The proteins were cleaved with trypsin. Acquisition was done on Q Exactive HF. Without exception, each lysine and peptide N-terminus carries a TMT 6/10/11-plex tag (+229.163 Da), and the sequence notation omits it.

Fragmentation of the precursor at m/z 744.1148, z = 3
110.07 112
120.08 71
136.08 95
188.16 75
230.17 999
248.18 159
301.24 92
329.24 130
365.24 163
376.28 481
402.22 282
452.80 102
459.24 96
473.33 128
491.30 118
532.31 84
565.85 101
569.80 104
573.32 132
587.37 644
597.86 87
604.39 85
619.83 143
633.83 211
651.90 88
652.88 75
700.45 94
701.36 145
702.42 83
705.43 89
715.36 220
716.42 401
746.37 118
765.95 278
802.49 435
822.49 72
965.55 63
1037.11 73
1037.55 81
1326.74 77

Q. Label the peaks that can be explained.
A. [(376.28, "y1"), (587.37, "y3"), (700.45, "y4"), (1326.74, "y10"), (329.24, "b1"), (452.80, "b4++"), (565.85, "b6++"), (651.90, "b8++"), (716.42, "b9++"), (765.95, "b10++"), (822.49, "b11++"), (301.24, "a1"), (120.08, "immonium F"), (230.17, "intact tag")]

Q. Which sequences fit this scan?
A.
  VFAKPEATEVIPNK | 99%

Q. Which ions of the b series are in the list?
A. b1, b4, b6, b8, b9, b10 and b11.

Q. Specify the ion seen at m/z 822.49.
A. The peak at m/z 822.49 is assigned to b11++, which represents the first 11 residues (VFAKPEATEVI), charge 2+.

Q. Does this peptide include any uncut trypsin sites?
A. None present.